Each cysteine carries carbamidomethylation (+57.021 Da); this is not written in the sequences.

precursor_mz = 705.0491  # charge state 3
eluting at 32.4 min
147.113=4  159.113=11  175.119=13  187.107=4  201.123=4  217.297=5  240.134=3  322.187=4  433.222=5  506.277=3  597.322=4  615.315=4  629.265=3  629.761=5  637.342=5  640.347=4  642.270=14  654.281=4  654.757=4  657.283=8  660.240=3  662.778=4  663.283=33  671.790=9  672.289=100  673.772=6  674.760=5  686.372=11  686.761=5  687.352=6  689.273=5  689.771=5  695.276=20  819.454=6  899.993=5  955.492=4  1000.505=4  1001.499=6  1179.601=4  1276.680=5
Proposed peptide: SVQASVKHPYEVAIKEEAK [strong, 90%]
Precursor error: +1.9 ppm
Intensity explained: 11%
Backbone bonds with an ion: 5 of 18
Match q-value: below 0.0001
Measured neutral mass: 2112.125 Da
Fragment ions: 159.11 -> a2 | 819.45 -> b15++ | 899.99 -> y16++ | 1276.68 -> y11 | 147.11 -> y1 | 187.11 -> b2 | 201.12 -> y2-NH3

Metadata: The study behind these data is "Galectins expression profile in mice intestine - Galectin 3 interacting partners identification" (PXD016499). Origin (species): Mus musculus. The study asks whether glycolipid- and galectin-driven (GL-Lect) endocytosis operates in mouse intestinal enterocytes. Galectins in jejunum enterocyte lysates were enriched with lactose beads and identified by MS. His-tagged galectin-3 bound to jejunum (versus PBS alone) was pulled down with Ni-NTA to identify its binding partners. Recorded for this sample: strain: C57BL/6; material: jejunum enterocytes. The peptides come from proteins digested with trypsin. The spectra were recorded with HCD fragmentation.